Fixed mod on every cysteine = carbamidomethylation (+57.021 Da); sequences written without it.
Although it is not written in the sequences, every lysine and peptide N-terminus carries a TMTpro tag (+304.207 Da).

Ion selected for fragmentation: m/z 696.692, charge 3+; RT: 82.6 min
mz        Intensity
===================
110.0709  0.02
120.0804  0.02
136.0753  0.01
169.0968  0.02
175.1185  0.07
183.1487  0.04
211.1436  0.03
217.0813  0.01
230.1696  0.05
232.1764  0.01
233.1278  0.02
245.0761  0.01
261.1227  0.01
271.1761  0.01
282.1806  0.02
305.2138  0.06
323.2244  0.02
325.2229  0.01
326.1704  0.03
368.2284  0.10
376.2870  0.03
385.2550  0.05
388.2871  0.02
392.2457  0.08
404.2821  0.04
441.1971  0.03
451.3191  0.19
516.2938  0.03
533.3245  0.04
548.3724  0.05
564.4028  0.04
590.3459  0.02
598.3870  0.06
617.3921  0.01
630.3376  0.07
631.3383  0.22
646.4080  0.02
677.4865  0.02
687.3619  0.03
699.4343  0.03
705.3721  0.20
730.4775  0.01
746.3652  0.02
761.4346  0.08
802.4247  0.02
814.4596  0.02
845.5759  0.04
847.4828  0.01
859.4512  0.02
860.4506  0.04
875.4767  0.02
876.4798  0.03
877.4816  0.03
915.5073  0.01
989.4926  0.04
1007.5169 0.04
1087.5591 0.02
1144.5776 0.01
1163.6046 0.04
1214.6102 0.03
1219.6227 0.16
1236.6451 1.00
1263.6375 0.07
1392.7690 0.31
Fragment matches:
- y1 +K, 451.3191
- y2 +F, 598.3870
- y3 +T, 699.4343
- y4 +D, 814.4596
- b1 +S, 392.2457
- b3 +PT, 590.3459
- b4 +D, 705.3721
- b5 +P, 802.4247
- b6 +L, 915.5073
- b4-H2O, 687.3619
- immonium F, 120.0804
- intact tag, 305.2138
Likeliest peptide: SPTDPLDDEDTFK
Match confidence: firm, 99%
PTMs: only the fixed ones
Calculated monoisotopic mass: 2087.0556 Da
Matched intensity: 19%
Bonds covered: 9 of 12
Protein match: Double-strand break repair protein MRE11 (Mre11, Q61216)
Protein positions: 2-14
Protein's organism: Mus musculus
Precursor neutral mass: 2087.054 Da
Residues whose order the peaks leave open: P2-T3, D7-E9
Likely interfering peptide: VELDNMPLR (2+), giving y1 175.1185, y3 385.2550, y4 516.2938, b2 533.3245, y5 630.3376, b3 646.4080, b4 761.4346, b5 875.4767

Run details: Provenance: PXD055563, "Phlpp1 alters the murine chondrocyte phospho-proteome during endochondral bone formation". The origin of the sample is Mus musculus. Sample details: material: chondrocytes; extract: total protein (unenriched); fraction: 01. Protein cleavage by trypsin. The instrument used was Orbitrap Fusion Lumos.